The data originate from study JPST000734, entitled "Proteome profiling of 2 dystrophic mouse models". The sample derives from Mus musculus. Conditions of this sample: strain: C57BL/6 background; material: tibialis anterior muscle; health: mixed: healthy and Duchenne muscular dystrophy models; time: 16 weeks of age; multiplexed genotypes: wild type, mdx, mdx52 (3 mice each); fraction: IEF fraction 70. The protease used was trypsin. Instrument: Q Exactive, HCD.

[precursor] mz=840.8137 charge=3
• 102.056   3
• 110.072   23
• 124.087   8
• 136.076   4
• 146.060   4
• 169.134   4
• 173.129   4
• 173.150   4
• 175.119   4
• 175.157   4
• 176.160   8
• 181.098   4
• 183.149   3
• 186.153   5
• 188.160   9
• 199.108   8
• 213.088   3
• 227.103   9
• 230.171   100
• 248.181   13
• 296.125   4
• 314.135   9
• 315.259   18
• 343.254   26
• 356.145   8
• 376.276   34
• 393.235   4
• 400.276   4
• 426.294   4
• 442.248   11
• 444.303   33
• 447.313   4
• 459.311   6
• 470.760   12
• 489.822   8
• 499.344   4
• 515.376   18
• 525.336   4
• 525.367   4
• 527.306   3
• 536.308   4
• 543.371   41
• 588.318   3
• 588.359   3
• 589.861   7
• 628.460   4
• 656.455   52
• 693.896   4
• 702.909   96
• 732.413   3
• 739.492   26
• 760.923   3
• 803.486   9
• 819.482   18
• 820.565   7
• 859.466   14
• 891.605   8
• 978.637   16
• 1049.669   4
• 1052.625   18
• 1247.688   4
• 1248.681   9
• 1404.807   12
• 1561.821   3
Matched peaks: 376.276 y1+ +K[TMT6plex]; 820.565 y3+ +SK[TMT6plex]; 891.605 y4+ +A; 978.637 y5+ +S; 489.822 y5++; 1049.669 y6+ +A; 525.336 y6++; 589.861 y7++ +E; 1404.807 y9+ +PE; 702.909 y9++; 859.466 y12++ +PTD; 343.254 b1+ +[TMT6plex]-L; 444.303 b2+ +T; 543.371 b3+ +V; 656.455 b4+ +L; 803.486 b5+ +M[Oxidation]; 426.294 b2-H2O+; 739.492 b5-CH4SO+; 1052.625 b8-CH4SO+; 315.259 a1+; 515.376 a3+; 628.460 a4+; 819.482 parent-CH4SO+++; 181.098 int. PT-H2O; 199.108 int. PT; 213.088 int. DP; 227.103 int. PE; 296.125 int. PTD-H2O; 314.135 int. PTD; 356.145 int. PEE; 102.056 imm E; 230.171 cleaved tag
Hits:
- [TMT6plex]-LTVLM[Oxidation]PTDPEEASASK[TMT6plex]K[TMT6plex] (confidence 99%)
Mods: a TMT 6/10/11-plex tag on the N-terminus, oxidation on M5, a TMT 6/10/11-plex tag on K16 and a TMT 6/10/11-plex tag on K17
Elemental formula: C102[13C]12H193N22[15N]3O35S
Monoisotopic mass: 2519.4125 Da
Precursor mass error: +2.7 ppm
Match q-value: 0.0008
Taxon: Mus musculus